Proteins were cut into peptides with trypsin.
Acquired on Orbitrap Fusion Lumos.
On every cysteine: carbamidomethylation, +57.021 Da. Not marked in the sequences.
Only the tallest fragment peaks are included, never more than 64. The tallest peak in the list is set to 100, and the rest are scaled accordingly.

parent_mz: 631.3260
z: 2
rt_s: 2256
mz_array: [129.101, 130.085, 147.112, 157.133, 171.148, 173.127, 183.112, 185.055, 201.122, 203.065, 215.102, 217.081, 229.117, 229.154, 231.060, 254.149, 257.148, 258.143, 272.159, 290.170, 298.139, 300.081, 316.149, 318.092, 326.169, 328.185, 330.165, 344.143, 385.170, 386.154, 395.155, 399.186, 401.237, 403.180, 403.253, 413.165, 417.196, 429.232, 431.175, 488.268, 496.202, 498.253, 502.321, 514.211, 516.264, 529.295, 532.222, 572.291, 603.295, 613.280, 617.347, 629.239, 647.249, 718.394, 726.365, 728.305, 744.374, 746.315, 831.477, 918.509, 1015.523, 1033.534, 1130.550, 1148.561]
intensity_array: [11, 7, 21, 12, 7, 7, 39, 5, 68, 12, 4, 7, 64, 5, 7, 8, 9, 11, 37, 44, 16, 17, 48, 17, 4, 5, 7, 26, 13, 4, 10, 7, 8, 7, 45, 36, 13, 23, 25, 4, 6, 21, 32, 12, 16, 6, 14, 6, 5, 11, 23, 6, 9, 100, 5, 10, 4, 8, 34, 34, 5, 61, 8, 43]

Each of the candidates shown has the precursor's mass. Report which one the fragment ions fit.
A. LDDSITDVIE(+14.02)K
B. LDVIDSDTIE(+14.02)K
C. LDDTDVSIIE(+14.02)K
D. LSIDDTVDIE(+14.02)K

The answer is A, LDDSITDVIE(+14.02)K. Series b and y, matched ions: 13 for A, 7 for B, 9 for C and 9 for D.

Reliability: very likely
Peak identities: 147.11 (y1), 290.17 (y2), 403.25 (y3), 502.32 (y4), 617.35 (y5), 718.39 (y6), 831.48 (y7), 918.51 (y8), 1033.53 (y9), 1148.56 (y10), 229.12 (b2), 344.14 (b3), 431.18 (b4), 129.10 (y1-H2O), 130.09 (y1-NH3), 272.16 (y2-H2O), 1015.52 (y9-H2O), 1130.55 (y10-H2O), 413.17 (b4-H2O), 201.12 (a2), 316.15 (a3), 403.18 (a4), 185.06 (internal-DS-H2O), 203.07 (internal-DS), 215.10 (internal-DV), 217.08 (internal-TD), 229.15 (internal-IE(+14.02)-CO), 231.06 (internal-DD), 257.15 (internal-IE(+14.02)), 300.08 (internal-DDS-H2O), 318.09 (internal-DDS), 328.19 (internal-DVI), 330.17 (internal-ITD), 417.20 (internal-DSIT), 429.23 (internal-ITDV)